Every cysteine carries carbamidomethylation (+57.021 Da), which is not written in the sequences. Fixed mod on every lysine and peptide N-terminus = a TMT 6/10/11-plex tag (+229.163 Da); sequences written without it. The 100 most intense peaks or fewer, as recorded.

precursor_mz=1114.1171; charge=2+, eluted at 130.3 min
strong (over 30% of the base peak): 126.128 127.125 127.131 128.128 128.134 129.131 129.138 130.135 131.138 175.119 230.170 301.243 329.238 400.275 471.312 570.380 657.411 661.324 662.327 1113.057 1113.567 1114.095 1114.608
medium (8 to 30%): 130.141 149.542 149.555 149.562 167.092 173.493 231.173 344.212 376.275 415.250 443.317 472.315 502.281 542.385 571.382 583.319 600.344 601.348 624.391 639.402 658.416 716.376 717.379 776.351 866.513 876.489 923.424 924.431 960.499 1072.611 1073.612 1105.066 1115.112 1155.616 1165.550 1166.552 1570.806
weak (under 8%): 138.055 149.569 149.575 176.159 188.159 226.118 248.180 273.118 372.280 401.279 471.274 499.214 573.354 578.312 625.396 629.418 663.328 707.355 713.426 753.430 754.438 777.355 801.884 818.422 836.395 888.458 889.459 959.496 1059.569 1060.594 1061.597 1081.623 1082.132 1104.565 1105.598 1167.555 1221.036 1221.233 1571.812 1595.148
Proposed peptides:
1) VAAVSPAGSGEPVYLPQTVR (99%)
Modifications: only the fixed ones
Elemental formula: C97[13C]4H164N25[15N]O30
Monoisotopic mass: 2226.2211 Da
Mass error: -0.7 ppm
Assignments: {"126.128": "reporter ion", "127.125": "reporter ion", "127.131": "reporter ion", "128.128": "reporter ion", "128.134": "reporter ion", "129.131": "reporter ion", "129.138": "reporter ion", "130.135": "reporter ion", "130.141": "reporter ion", "131.138": "reporter ion", "175.119": "y1", "226.118": "PQ internal", "230.170": "intact tag", "231.173": "intact tag 13C", "273.118": "AGSG internal", "301.243": "a1", "329.238": "b1", "372.280": "a2", "400.275": "b2", "401.279": "b2 13C", "443.317": "a3", "471.312": "b3", "472.315": "b3 13C", "499.214": "PAGSGE internal", "542.385": "a4", "570.380": "b4", "571.382": "b4 13C", "583.319": "y5-NH3", "600.344": "y5", "629.418": "a5", "639.402": "b5-H2O", "657.411": "b5", "658.416": "b5 13C", "713.426": "y6", "876.489": "y7", "1072.611": "y9", "1073.612": "y9 13C", "1105.598": "prec-NH3 2+", "1155.616": "b11", "1570.806": "y15", "1571.812": "y15 13C"}
Probable co-eluting peptide: GTGGVDTAAVGSVFDVSNADR/2 at m/z 1112.55, with b4 502.281, b5 601.348, y6 661.324, b6 716.376, y7 776.351, b8 888.458, y8 923.424, b9 959.496

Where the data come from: The sample was obtained from Sus scrofa domesticus. The sample: strain: Large White; material: myocardial tissue. The sample was digested using trypsin. Peptides were fragmented with HCD and the spectra were recorded on Orbitrap Fusion.